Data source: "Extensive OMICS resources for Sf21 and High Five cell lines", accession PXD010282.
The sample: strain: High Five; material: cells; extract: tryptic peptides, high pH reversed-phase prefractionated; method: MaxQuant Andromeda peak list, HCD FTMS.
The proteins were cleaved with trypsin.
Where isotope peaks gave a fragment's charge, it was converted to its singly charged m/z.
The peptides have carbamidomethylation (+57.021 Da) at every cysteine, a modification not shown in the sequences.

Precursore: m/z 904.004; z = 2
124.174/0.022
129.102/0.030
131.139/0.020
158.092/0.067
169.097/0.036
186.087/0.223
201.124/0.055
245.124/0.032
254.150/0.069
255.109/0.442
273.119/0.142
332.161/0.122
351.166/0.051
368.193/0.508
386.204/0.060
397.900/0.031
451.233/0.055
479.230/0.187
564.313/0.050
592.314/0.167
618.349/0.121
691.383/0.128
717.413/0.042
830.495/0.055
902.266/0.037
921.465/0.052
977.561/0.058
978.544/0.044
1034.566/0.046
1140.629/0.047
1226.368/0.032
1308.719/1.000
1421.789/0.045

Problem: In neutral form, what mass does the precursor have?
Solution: Multiplying (m/z − 1.00728) by 2 gives a neutral mass of 1805.993 Da.

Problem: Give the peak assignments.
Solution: 618.35 [y5]; 717.41 [y6 +V]; 830.50 [y7 +I]; 977.56 [y8 +F]; 1140.63 [y9 +Y]; 1308.72 [y11 +PA]; 1421.79 [y12 +L]; 186.09 [b2 +NA]; 273.12 [b3 +S]; 386.20 [b4 +L]; 129.10 [y1-H2O]; 255.11 [b3-H2O]; 368.19 [b4-H2O]; 158.09 [a2]; 245.12 [a3]; 169.10 [int(PA)]; 201.12 [int(SL)]; 332.16 [int(PAY)]; 479.23 [int(PAYF)]; 592.31 [int(PAYFI)]; 691.38 [int(PAYFIV)]

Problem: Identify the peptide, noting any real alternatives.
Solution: {"NASLLPAYFIVTEIQK": "99%"}

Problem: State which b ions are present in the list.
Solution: b2, b3 and b4.

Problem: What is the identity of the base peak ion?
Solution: For m/z 1308.719, the assignment is y11: the last 11 residues (PAYFIVTEIQK), charge 1+.

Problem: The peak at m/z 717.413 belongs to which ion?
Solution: m/z 717.413 is due to y6, that is, the last 6 residues (VTEIQK), charge 1+.

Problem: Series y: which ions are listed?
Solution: y5, y6, y7, y8, y9, y11 and y12.